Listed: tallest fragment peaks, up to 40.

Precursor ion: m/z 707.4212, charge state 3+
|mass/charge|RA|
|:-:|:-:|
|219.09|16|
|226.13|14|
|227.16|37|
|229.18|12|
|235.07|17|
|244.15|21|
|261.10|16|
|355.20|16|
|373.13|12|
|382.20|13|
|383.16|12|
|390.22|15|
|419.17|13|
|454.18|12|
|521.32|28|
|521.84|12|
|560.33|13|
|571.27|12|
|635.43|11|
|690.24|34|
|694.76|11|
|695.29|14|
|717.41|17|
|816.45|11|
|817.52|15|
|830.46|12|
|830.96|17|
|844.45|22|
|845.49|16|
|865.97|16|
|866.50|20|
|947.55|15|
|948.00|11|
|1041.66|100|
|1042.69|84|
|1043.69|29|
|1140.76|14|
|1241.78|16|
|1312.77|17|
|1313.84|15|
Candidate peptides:
1) LLYAFAEATVPKVTVITRK | almost certain, 99%
PTMs: none | Explained intensity: 52% | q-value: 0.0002 | Taxon: Homo sapiens | Order not shown by the fragments: F5-E7, P11-K12, T14-K19
Peak labels: 227.16 (b2) | 390.22 (b3) | 521.32 (y9^2) | 571.27 (y10^2) | 717.41 (y6) | 816.45 (y7) | 830.96 (y15^2) | 866.50 (y16^2) | 947.55 (y17^2) | 1041.66 (y9) | 1042.69 (y9+i) | 1140.76 (y10) | 1241.78 (y11) | 1312.77 (y12) | 1313.84 (y12+i)

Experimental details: In terms of species, the sample is from Homo sapiens. Experimental condition: strain: HEK293A; material: cells; genotype: co-transfected NTD-RRP1B and CTD-PP1g split TurboID; treatment: biotin labeling; time: 4 h biotin labeling; extract: streptavidin affinity purification, on-bead digestion. enzyme=trypsin. Peptides were fragmented with HCD and the spectra were recorded on LTQ Orbitrap. The fragment scans are low resolution (about ±0.5 m/z).